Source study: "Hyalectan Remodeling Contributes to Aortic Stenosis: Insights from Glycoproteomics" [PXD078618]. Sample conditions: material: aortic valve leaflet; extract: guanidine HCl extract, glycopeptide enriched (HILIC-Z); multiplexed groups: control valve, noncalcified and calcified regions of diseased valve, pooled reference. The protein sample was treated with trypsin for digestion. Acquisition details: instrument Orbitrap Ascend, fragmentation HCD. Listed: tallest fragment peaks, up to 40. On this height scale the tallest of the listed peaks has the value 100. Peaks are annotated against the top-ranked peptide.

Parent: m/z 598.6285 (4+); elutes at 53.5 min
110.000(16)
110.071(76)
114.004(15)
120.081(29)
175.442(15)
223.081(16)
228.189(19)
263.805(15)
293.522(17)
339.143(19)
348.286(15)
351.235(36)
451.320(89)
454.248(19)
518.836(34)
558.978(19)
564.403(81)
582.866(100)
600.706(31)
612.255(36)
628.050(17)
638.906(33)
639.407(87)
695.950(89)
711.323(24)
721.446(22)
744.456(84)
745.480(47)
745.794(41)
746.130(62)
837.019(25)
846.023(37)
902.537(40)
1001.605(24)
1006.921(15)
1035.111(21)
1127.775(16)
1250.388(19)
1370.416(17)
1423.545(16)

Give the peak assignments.
b5^2 at 582.866, y1 at 451.320, b7^2 at 695.950, b6^2 at 639.407, y2 at 564.403, H immonium at 110.071, b8^2 at 745.480, y6 at 902.537, b11^2 at 846.023, y3^2 at 351.235, b4^2 at 518.836, b11-18^2 at 837.019, y7 at 1001.605, int GGSH at 339.143

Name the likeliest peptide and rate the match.
#1 (+304.21)-K(+304.21)GLEQLLVGGSHLK(+304.21) (0.99)

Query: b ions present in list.
b4, b5, b6, b7, b8 and b11.

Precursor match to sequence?
Theoretical m/z = 598.6281, thus error = +0.7 ppm.

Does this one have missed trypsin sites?
1 missed: after K1.